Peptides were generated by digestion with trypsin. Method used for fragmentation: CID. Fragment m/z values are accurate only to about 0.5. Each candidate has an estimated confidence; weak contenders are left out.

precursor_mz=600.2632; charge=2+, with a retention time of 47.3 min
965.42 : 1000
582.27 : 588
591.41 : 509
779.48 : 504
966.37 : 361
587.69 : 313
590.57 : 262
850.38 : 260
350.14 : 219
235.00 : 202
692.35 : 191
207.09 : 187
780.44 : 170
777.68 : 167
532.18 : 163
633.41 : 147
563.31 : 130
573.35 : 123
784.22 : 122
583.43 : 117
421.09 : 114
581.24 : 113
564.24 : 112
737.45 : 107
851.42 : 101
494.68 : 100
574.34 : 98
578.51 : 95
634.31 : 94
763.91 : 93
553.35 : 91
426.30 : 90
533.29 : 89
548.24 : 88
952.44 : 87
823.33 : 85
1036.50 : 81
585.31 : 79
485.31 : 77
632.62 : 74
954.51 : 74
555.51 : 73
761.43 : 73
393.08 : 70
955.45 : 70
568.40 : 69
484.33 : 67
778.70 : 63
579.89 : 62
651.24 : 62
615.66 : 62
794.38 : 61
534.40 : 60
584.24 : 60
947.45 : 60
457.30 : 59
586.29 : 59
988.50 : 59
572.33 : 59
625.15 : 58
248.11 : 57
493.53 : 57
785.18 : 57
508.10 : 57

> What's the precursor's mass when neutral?
In daltons, 1198.512, from (m/z − 1.00728) × 2.

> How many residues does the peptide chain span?
It contains 10 residues.

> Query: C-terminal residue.
Residue: lysine (K).

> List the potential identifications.
YADASEWETK
Probability: 99%

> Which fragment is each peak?
a2 at 207.09, b2 at 235.00, y2 at 248.11, b3 at 350.14, b4 at 421.09, b5 at 508.10, y4 at 563.31, parent-H2O^2 at 591.41, y5 at 692.35, y6-H2O at 761.43, y6 at 779.48, y6 isotope at 780.44, b7 at 823.33, y7 at 850.38, y7 isotope at 851.42, y8-H2O at 947.45, b8 at 952.44, y8 at 965.42, y8 isotope at 966.37, y9 at 1036.50

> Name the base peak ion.
m/z 965.42 represents y8, namely the last 8 residues (DASEWETK), charge 1+.

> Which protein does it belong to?
Phosphoenolpyruvate carboxykinase (ATP) (pckA, A0A1M6AEM9, Butyrivibrio fibrisolvens), residues 497 to 506; the same sequence is also encoded elsewhere (other genes: 2).

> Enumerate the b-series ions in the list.
b2, b3, b4, b5, b7 and b8.

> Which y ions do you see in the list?
y2, y4, y5, y6, y7, y8 and y9.